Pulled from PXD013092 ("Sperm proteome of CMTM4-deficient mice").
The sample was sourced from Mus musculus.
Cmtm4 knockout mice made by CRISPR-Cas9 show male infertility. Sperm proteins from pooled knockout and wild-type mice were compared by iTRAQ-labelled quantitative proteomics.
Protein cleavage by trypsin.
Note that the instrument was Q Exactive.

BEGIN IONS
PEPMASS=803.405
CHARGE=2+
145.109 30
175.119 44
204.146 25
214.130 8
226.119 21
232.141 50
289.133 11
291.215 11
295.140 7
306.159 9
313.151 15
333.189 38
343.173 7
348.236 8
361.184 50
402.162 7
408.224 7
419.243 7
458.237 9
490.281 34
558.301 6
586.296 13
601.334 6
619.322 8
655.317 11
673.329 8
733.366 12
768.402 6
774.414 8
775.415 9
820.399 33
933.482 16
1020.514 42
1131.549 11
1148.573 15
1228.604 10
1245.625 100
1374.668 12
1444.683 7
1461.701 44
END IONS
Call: (+144.10)-SEPQSLSNEALMR, 99%
Modifications: an iTRAQ 4-plex tag on the N-terminus | Elemental formula: C63[13C]3H112N19[15N]O24S | Matched intensity: 86% | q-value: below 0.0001 | Source protein: Diablo IAP-binding mitochondrial protein (Diablo, Q9JIQ3) | Organism: Mus musculus | Neutral mass: 1604.795 Da | Order taken from the database: none
Annotation:
cleaved tag	145.11
y1+	175.12
a1+	204.15
int. PQ	226.12
b1+	232.14
y2-NH3+	289.13
int. PQS-H2O	295.14
y2+	306.16
int. PQS	313.15
a2+	333.19
b2-H2O+	343.17
b2+	361.18
int. SNEA	402.16
y3+	419.24
b3+	458.24
y4+	490.28
a4+	558.30
b4+	586.30
y5+	619.32
b5-H2O+	655.32
b5+	673.33
y6+	733.37
b6-H2O+	768.40
y7+	820.40
y8+	933.48
y9+	1020.51
y10-NH3+	1131.55
y10+	1148.57
y11-NH3+	1228.60
y11+	1245.63
y12+	1374.67